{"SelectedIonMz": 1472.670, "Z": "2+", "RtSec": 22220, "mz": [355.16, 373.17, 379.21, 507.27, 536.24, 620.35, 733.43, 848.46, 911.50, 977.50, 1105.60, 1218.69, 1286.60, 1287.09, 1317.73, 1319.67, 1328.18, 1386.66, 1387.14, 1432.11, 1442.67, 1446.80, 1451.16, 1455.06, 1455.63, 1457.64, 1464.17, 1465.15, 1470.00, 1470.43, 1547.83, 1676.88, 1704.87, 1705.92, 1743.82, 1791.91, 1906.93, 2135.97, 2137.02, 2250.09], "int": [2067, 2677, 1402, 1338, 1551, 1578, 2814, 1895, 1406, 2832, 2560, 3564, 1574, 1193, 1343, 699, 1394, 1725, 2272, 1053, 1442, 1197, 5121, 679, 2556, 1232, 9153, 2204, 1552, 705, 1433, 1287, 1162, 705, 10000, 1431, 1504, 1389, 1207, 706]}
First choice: [+43.0058]-ETVYC[+57.0215]LNDDDETEVLKEDIIQGFR, confident
Modified residues: carbamylation on the N-terminus and carbamidomethylation on C5 | Matched intensity: 55% | Protein match: X-ray repair cross-complementing protein 5 (XRCC5, P13010) | Protein positions: 292-315 | Taxon: Homo sapiens | Neutral mass: 2943.325 Da | Residues the ladder does not order: T2-V3, C5-L6, N7-D8, G22-R24
Fragment annotation: {"b3-18": 355.16, "b3": 373.17, "y3": 379.21, "y4": 507.27, "b4": 536.24, "y5": 620.35, "y6": 733.43, "y7": 848.46, "y8": 977.50, "y9": 1105.60, "y10": 1218.69, "y21^2": 1286.60, "y11": 1317.73, "y23^2": 1386.66, "y12": 1446.80, "precursor-17^2": 1464.17, "y13": 1547.83, "y14": 1676.88, "y15": 1791.91, "y16": 1906.93, "y18": 2135.97}

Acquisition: The sample is from Homo sapiens. Experimental condition: material: cell lysate tryptic digest; method: 1D RP UHPLC-MS/MS, 480 min gradient. Enzyme used for proteolysis: trypsin. Fragmentation was carried out by HCD.